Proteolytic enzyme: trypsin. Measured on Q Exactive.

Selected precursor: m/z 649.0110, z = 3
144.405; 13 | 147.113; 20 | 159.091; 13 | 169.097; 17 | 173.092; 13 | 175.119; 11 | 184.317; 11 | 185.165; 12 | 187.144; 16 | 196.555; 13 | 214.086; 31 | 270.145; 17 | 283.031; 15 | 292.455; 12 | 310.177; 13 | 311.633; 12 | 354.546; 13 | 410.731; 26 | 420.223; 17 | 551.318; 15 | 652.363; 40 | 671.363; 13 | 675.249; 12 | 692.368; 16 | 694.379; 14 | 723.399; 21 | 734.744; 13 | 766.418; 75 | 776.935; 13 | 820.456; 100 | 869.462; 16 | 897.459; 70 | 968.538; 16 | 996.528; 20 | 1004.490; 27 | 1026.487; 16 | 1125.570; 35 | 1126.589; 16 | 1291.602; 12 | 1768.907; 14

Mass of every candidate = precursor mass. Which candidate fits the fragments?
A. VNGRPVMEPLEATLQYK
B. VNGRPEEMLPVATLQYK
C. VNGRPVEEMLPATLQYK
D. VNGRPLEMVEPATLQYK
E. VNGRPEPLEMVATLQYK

(D)
Matches (b and y ions) = 5 for A, 6 for B, 8 for C, 11 for D and 5 for E.

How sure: 99%
Annotated peaks:
y1+	147.113
y2+	310.177
y4+	551.318
y5+	652.363
y6+	723.399
y7+	820.456
y7++	410.731
b7+	766.418
b8+	897.459
b9+	996.528
b10+	1125.570
y3-H2O+	420.223
a8+	869.462
a9+	968.538
internal PA	169.097
internal AT	173.092
internal PAT	270.145